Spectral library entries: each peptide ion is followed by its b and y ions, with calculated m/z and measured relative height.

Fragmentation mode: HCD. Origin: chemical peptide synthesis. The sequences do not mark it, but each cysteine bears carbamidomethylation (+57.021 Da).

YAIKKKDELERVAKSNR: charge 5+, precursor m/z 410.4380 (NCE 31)
175.119 190 (y1)
188.601 20 (y3++)
235.108 90 (b2)
277.503 20 (y7+++)
288.167 20 (y5++)
289.162 50 (y2)
337.701 20 (y6++)
358.212 30 (y9+++)
376.194 230 (y3)
401.226 40 (y10+++)
415.751 90 (y7++)
439.569 70 (y11+++)
480.273 180 (y8++)
482.267 110 (y12+++)
504.289 80 (y4)
515.631 20 (b13+++)
524.965 420 (y13+++)
536.815 290 (y9++)
567.664 1000 (y14+++)
575.326 40 (y5)
601.336 310 (y10++)
605.358 130 (y15+++)
658.849 330 (y11++)
674.394 30 (y6)
722.897 370 (y12++)
786.944 230 (y13++)

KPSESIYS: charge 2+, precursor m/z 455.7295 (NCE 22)
106.050 1000 (y1)
269.113 320 (y2)
321.676 60 (b6++)
382.197 210 (y3)
403.208 50 (b7++)
442.230 250 (b4)
529.262 520 (b5)
642.346 1000 (b6)
805.409 550 (b7)

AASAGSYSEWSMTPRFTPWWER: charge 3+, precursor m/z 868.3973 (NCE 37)
143.081 660 (b2)
175.119 1000 (y1)
230.114 470 (b3)
304.162 80 (y2)
358.172 70 (b5)
490.241 110 (y3)
637.825 260 (y9++)
688.349 160 (y10++)
753.869 110 (y11++)
773.373 390 (y5)
797.385 380 (y12++)
874.421 160 (y6)
890.425 690 (y13++)
954.946 180 (y14++)
998.462 870 (y15++)
1021.489 160 (y7)
1079.994 480 (y16++)
1123.510 280 (y17++)
1152.021 740 (y18++)
1187.539 260 (y19++)
1231.055 150 (y20++)

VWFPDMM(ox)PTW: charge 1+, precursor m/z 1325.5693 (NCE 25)
286.155 30 (b2)
403.198 140 (y3)
433.223 20 (b3)
550.233 160 (y4)
645.303 20 (b5)
681.273 30 (y5)
893.353 1000 (y7)
923.379 620 (b7)
1040.422 470 (y8)
1121.479 60 (b9)
1226.501 20 (y9)

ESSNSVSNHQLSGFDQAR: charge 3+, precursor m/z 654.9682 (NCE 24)
175.119 30 (y1)
217.082 70 (b2)
318.659 30 (y5++)
347.169 20 (y6++)
374.215 70 (y3)
390.685 80 (y7++)
418.157 10 (b4)
447.227 20 (y8++)
489.242 110 (y4)
505.189 20 (b5)
511.257 10 (y9++)
535.729 20 (b10++)
579.786 120 (y10++)
592.271 20 (b11++)
636.310 90 (y5)
636.808 120 (y11++)
680.324 1000 (y12++)
693.331 290 (y6)
729.858 400 (y13++)
773.374 520 (y14++)
780.363 500 (y7)
830.395 160 (y15++)
873.911 370 (y16++)
893.448 130 (y8)
917.427 70 (y17++)
1021.506 40 (y9)

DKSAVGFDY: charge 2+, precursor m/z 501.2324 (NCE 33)
182.081 1000 (y1)
244.129 150 (b2)
297.108 630 (y2)
331.161 70 (b3)
402.198 200 (b4)
501.267 490 (b5)
558.288 160 (b6)
705.357 80 (b7)
820.384 250 (b8)

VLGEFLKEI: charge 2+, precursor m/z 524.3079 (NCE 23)
132.102 80 (y1)
213.160 430 (b2)
270.181 40 (b3)
389.239 100 (y3)
399.224 70 (b4)
458.761 30 (b8++)
474.774 110 (y8++)
502.324 70 (y4)
546.292 20 (b5)
649.392 180 (y5)
659.376 30 (b6)
778.435 50 (y6)
787.471 30 (b7)
835.456 1000 (y7)
916.514 80 (b8)
948.540 150 (y8)

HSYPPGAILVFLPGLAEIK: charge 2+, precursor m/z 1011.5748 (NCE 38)
147.113 230 (y1)
225.098 800 (b2)
260.197 270 (y2)
388.162 310 (b3)
389.239 70 (y3)
460.277 180 (y4)
468.751 160 (b9++)
518.285 110 (b10++)
573.361 50 (y5)
630.382 70 (y6)
710.326 110 (b7)
727.435 1000 (y7)
817.998 230 (y16++)
823.410 200 (b8)
840.519 180 (y8)
936.494 120 (b9)
987.587 170 (y9)
1035.562 130 (b10)
1086.656 100 (y10)
1182.631 120 (b11)
1199.740 90 (y11)
1295.715 120 (b12)
1312.824 20 (y12)
1537.935 50 (y15)
1634.988 40 (y16)

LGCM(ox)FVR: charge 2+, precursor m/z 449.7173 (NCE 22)
171.113 210 (b2)
175.119 300 (y1)
274.187 100 (y2)
331.143 140 (b3)
364.665 760 (y5++)
393.175 290 (y6++)
421.256 180 (y3)
478.179 50 (b4)
568.291 250 (y4)
625.247 20 (b5)
724.316 60 (b6)
728.322 400 (y5)
785.343 1000 (y6)

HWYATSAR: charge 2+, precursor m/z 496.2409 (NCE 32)
175.119 200 (y1)
246.156 10 (y2)
324.146 380 (b2)
333.188 30 (y3)
434.236 70 (y4)
505.273 240 (y5)
558.246 10 (b4)
668.336 1000 (y6)
746.326 10 (b6)
854.416 590 (y7)

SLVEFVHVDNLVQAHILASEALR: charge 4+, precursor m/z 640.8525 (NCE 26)
201.123 180 (b2)
300.192 30 (b3)
604.841 20 (y11++)
629.346 110 (y17+++)
646.352 30 (y6)
654.375 20 (y12++)
662.369 40 (y18+++)
662.698 20 (b18+++)
711.392 150 (y19+++)
754.406 360 (y20+++)
759.436 60 (y7)
767.939 20 (y14++)
787.429 1000 (y21+++)
825.452 80 (y15++)
872.520 30 (y8)
874.986 60 (y16++)
943.516 70 (y17++)
993.050 20 (y18++)

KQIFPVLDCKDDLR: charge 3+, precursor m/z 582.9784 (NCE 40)
175.119 1000 (y1)
257.161 77 (b2)
288.203 631 (y2)
323.680 31 (y5++)
357.221 31 (b6++)
370.245 77 (b3)
403.230 185 (y3)
403.695 154 (y6++)
461.208 31 (y7++)
471.276 92 (b8++)
517.313 231 (b4)
517.750 62 (y8++)
518.257 215 (y4)
567.285 77 (y9++)
614.366 46 (b5)
615.811 169 (y10++)
646.352 139 (y5)
689.345 62 (y11++)
713.434 77 (b6)
745.887 46 (y12++)
806.383 185 (y6)
809.917 46 (y13++)
921.409 277 (y7)
1034.494 231 (y8)
1133.562 62 (y9)
1230.615 123 (y10)

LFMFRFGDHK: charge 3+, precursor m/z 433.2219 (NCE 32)
147.113 640 (y1)
261.160 240 (b2)
284.172 1000 (y2)
399.199 30 (y3)
453.733 130 (y7++)
456.220 40 (y4)
519.253 750 (y8++)
576.276 40 (b9++)
592.787 630 (y9++)
603.289 60 (y5)
759.390 60 (y6)
906.458 150 (y7)
1037.499 60 (y8)